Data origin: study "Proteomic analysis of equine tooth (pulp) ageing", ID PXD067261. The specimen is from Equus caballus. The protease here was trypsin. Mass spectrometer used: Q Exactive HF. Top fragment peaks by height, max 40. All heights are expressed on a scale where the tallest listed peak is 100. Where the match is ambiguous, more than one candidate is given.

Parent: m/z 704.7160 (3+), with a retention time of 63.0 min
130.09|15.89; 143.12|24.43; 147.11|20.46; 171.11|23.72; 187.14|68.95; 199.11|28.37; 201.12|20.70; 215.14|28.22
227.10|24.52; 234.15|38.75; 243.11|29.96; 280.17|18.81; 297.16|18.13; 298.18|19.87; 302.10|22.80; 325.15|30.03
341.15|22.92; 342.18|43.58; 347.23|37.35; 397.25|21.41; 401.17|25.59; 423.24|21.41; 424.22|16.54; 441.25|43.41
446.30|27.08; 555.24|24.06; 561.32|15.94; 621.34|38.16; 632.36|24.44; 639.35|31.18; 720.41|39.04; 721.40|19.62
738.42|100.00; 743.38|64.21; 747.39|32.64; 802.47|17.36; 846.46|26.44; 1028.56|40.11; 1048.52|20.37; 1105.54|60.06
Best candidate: QNVVPTVVAVGSDVDADVLSK
Assignment confidence: 99%
Competing matches: -
Calculated mass: 2111.1110 Da; Precursor mass error: +7.2 ppm; Share of listed intensity explained: 76%; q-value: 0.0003; Protein match: Collagen alpha-2(VI) chain (COL6A2, A0A9L0T114); Residues: 962-982; Protein's organism: Equus caballus
Peak identities: 130.09 y1-NH3; 143.12 int. VA-CO; 147.11 y1; 171.11 int. VA; 199.11 int. PT; 201.12 int. TV; 215.14 y4-NH3^2+; 234.15 y2; 243.11 b2; 280.17 int. VPT-H2O; 298.18 int. VPT; 302.10 int. DAD; 325.15 b3-NH3; 342.18 b3; 347.23 y3; 397.25 int. VVPT; 401.17 int. DVDA; 423.24 b4-H2O; 424.22 b4-NH3; 441.25 b4; 446.30 y4; 561.32 y5; 621.34 b6-H2O; 632.36 y6; 639.35 b6; 720.41 b7-H2O; 738.42 b7; 747.39 y7; 846.46 y8; 1048.52 y10; 1105.54 y11